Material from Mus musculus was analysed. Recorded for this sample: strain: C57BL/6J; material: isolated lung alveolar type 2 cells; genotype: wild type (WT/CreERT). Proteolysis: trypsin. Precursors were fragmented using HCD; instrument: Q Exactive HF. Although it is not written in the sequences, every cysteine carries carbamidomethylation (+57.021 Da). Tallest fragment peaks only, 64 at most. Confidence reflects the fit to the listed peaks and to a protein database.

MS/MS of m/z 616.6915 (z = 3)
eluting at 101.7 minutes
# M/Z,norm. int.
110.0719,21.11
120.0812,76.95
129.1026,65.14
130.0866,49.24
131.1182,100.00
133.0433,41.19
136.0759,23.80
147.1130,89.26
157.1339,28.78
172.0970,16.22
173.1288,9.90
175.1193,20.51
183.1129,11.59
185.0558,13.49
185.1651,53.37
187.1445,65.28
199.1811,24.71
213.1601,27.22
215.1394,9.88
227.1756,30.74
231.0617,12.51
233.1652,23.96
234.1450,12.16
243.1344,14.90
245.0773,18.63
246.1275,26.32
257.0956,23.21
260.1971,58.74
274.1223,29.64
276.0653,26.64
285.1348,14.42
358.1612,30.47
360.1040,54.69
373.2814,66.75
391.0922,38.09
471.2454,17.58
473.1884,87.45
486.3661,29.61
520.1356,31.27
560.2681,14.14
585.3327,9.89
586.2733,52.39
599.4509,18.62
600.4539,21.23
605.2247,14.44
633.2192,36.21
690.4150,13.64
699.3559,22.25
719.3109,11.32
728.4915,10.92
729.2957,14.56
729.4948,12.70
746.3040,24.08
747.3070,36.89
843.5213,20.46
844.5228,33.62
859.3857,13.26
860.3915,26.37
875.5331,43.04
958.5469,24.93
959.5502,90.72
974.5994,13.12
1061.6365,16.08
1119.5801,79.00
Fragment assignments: {"175.1193": "y_1", "690.4150": "y_6", "875.5331": "y_8", "974.5994": "y_9", "1061.6365": "y_10", "213.1601": "b_2", "185.1651": "a_2", "120.0812": "immonium F"}
Peptide matches:
1. LVFLGEQSVGKTSLITR 0.90
Chemical formula: C83H142N22O25; Calculated monoisotopic mass: 1847.0516 Da; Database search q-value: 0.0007; Stretches of unproven order: L1-V2, F3-Q7, G10-K11, T12-T16
Probable co-eluting peptide: ICDDELILIK (2+, m/z 616.34): y_1 147.1130, y_2 260.1971, b_2 274.1223, y_3 373.2814, y_4 486.3661, y_5 599.4509, b_5 633.2192, y_6 728.4915, b_6 746.3040, y_7 843.5213, b_7 859.3857, y_8 958.5469